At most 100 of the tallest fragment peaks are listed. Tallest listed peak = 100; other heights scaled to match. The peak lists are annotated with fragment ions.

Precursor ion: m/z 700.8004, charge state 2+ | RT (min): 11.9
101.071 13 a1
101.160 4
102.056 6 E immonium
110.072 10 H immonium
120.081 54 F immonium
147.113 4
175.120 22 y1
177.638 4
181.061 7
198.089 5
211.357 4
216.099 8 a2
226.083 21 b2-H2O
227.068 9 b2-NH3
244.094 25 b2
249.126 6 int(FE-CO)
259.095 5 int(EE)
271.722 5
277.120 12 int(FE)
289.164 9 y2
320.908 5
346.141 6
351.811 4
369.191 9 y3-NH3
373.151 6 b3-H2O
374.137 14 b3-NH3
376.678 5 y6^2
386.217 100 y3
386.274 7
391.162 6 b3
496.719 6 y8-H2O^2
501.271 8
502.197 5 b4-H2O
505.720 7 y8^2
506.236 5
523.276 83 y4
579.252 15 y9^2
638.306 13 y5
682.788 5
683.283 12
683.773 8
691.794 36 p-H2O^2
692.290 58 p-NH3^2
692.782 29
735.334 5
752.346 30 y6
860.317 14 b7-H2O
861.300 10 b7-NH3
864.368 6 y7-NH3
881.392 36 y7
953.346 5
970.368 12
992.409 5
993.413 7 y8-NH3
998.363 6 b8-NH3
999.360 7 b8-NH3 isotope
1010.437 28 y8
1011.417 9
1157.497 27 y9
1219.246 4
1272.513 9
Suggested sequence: QDFEENDHPNR [high, 99%]
Modifications: none; Formula: C57H81N19O23; Calculated mass: 1399.5753 Da; Mass error: +7.8 ppm; Bonds covered: 9 of 10; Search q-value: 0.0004; Protein match: Cytochrome b-c1 complex subunit 1, mitochondrial (COR1, P07256); Protein positions: 149-159; Species: Saccharomyces cerevisiae; Measured neutral mass: 1399.586 Da; Cleavage: one end was not made by the enzyme

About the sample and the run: The biological source of the sample is Saccharomyces cerevisiae. The sample: material: mitochondria; genotype: fmp40 deletion; method: Orbitrap Exploris 480, DDA positive mode. Peptides were produced with trypsin as the protease. Fragmented using HCD.